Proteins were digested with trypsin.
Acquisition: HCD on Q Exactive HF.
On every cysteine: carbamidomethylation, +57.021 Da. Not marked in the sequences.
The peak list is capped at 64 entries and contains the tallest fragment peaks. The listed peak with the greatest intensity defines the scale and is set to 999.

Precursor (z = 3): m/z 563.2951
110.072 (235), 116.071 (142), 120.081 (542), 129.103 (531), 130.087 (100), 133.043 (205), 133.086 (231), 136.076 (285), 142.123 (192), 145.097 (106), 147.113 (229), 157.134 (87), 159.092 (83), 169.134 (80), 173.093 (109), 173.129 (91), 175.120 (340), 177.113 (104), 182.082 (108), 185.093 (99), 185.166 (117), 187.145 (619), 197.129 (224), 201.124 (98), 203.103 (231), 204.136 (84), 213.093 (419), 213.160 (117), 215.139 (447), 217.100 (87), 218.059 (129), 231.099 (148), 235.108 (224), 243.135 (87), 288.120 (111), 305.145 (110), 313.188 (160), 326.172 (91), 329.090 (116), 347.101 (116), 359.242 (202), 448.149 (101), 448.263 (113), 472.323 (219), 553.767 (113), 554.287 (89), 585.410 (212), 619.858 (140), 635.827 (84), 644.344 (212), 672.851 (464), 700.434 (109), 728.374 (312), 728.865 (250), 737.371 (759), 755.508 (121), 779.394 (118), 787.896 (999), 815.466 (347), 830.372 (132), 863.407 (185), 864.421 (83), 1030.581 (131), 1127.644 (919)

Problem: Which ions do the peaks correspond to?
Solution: 175.120 is y1 +R | 359.242 is y3 +AL | 472.323 is y4 +L | 585.410 is y5 +L | 700.434 is y6 +D | 815.466 is y7 +D | 1030.581 is y9 +SK | 1127.644 is y10 +P | 644.344 is y11^2 +C | 672.851 is y12^2 +G | 737.371 is y13^2 +E | 787.896 is y14^2 +T | 215.139 is b2 +IT | 635.827 is y11-NH3^2 | 728.374 is y13-H2O^2 | 728.865 is y13-NH3^2 | 779.394 is y14-NH3^2 | 197.129 is b2-H2O | 326.172 is b3-H2O | 187.145 is a2 | 185.093 is internal-PS | 203.103 is internal-TE-CO | 218.059 is internal-GC | 231.099 is internal-TE | 288.120 is internal-TEG | 313.188 is internal-PSK | 329.090 is internal-EGC-H2O | 347.101 is internal-EGC | 448.149 is internal-TEGC | 133.043 is imm. C(cam)

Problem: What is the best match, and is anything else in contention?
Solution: ITEGCPSKDDLLALR (almost certain)